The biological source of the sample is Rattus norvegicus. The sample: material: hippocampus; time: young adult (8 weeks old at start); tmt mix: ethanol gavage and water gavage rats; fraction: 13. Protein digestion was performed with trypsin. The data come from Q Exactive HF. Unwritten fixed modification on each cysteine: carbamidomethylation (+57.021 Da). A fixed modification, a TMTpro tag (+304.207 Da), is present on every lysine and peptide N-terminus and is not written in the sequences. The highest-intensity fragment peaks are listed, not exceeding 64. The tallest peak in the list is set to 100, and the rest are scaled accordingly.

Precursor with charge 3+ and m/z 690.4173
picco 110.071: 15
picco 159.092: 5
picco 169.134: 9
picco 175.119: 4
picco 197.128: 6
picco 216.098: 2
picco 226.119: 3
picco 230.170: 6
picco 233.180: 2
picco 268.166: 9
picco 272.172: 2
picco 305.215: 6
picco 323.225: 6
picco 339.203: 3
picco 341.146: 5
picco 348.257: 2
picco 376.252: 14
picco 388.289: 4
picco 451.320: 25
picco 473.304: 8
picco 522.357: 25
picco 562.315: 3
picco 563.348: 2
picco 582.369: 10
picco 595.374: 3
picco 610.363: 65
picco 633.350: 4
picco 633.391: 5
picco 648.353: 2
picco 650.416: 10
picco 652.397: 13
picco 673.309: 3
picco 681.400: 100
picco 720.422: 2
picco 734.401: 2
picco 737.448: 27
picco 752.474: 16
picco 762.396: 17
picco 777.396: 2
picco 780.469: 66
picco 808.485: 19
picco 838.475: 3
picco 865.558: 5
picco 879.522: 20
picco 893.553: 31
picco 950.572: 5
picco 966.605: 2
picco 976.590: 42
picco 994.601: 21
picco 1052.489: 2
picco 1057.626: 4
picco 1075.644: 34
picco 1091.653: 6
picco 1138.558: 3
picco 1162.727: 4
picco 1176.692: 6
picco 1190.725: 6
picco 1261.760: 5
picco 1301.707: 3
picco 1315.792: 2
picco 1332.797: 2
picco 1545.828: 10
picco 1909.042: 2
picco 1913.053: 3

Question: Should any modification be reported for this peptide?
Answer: No.

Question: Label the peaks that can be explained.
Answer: 451.320 = y1, 522.357 = y2, 650.416 = y3, 737.448 = y4, 808.485 = y5, 879.522 = y6, 1075.644 = y8, 1176.692 = y9, 376.252 = b1, 473.304 = b2, 610.363 = b3, 681.400 = b4, 780.469 = b5, 893.553 = b6, 994.601 = b7, 1091.653 = b8, 1190.725 = b9, 1261.760 = b10, 1332.797 = b11, 633.391 = y3-NH3, 720.422 = y4-NH3, 1057.626 = y8-H2O, 976.590 = b7-H2O, 348.257 = a1, 582.369 = a3, 752.474 = a5, 865.558 = a6, 966.605 = a7, 1162.727 = a9, 169.134 = internal PV-CO, 197.128 = internal PV, 216.098 = internal SQ, 268.166 = internal PVA, 339.203 = internal PVAA, 110.071 = imm. H, 305.215 = cleaved tag

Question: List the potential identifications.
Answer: APHAVLTPVAASQAK
Assignment confidence: secure

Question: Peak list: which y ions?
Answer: y1, y2, y3, y4, y5, y6, y8 and y9.